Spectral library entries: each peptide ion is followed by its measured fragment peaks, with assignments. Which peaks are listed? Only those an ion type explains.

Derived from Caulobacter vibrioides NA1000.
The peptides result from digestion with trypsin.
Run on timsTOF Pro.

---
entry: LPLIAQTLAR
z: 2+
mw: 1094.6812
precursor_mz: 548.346
m_z: [286.168, 324.226, 409.316, 437.312, 460.285, 482.800, 570.325, 588.340, 659.381, 772.468, 885.549, 982.602]
rel: [3, 12, 11, 6, 11, 2, 16, 32, 100, 83, 67, 97]
annotation: ["y5-NH3++", "b3", "a4", "b4", "y4", "y9-H2O++", "y5-H2O", "y5", "y6", "y7", "y8", "y9"]
Reliability: 99%

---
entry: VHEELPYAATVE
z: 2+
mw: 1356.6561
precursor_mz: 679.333
m_z: [247.127, 332.158, 353.178, 403.195, 419.213, 434.719, 495.221, 580.310, 596.803, 608.302, 670.330, 705.347, 750.358, 868.417, 939.456, 1010.494, 1093.528, 1111.542]
rel: [9, 3, 3, 4, 7, 4, 9, 3, 4, 31, 8, 5, 4, 21, 57, 45, 100, 23]
annotation: ["y2", "internal PYA", "b6++", "internal PYAA", "y4", "b7++", "b4", "a5", "b11-H2O++", "b5", "precursor-H2O++", "b6", "y7", "b7", "b8", "b9", "b10-H2O", "b10"]
Reliability: 99%

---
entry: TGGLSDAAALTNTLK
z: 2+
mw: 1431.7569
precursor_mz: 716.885
m_z: [216.095, 258.106, 327.200, 329.185, 475.287, 513.229, 576.332, 584.270, 602.277, 609.333, 655.302, 673.309, 689.419, 707.879, 744.349, 760.453, 831.492, 902.528, 1017.556, 1086.570, 1104.590, 1256.676, 1432.759]
rel: [11, 9, 6, 13, 18, 13, 33, 15, 16, 6, 11, 18, 28, 13, 27, 55, 69, 59, 57, 6, 100, 18, 76]
annotation: ["b3", "internal DAA", "internal AAAL", "b4", "y4", "b6-H2O", "y5", "b7-H2O", "b7", "y12++", "b8-H2O", "b8", "y6", "precursor-H2O++", "b9", "y7", "y8", "y9", "y10", "y11-H2O", "y11", "y13-H2O", "precursor"]
Reliability: 99%